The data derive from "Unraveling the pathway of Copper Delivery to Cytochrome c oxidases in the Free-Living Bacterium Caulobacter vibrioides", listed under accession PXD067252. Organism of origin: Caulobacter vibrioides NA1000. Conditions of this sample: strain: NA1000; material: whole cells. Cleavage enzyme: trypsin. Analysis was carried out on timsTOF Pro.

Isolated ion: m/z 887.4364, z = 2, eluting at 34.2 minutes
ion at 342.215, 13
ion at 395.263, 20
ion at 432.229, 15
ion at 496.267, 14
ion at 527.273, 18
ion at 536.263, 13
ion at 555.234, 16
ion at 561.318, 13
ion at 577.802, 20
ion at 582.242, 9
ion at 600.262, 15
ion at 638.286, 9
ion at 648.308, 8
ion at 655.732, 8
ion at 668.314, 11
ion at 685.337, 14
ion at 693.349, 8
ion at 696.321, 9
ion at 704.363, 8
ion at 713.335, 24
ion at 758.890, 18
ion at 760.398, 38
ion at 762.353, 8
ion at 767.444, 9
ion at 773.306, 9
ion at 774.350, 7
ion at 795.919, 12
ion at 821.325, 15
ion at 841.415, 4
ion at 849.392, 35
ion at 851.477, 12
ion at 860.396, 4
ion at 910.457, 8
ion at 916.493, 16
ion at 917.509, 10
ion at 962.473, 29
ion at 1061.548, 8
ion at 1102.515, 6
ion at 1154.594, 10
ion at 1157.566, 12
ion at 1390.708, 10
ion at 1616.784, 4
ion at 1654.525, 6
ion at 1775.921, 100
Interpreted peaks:
582.242 b6-18
600.262 b6
693.349 y13-17^2
696.321 b7-17
713.335 b7
758.890 y14^2
762.353 y6
849.392 y7
962.473 y8
1061.548 y9
1157.566 b11-18
Candidates, best first: {"AWNGGNLVISYEHSAR": "90%"}
Modified residues: none
Formula: C78H116N24O24
Calculated monoisotopic mass: 1772.8594 Da
Intensity explained: 27%
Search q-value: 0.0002
Protein's organism: Caulobacter vibrioides
Observed mass: 1772.858 Da
Order taken from the database: A1-W2, N3-N6, Y11-R16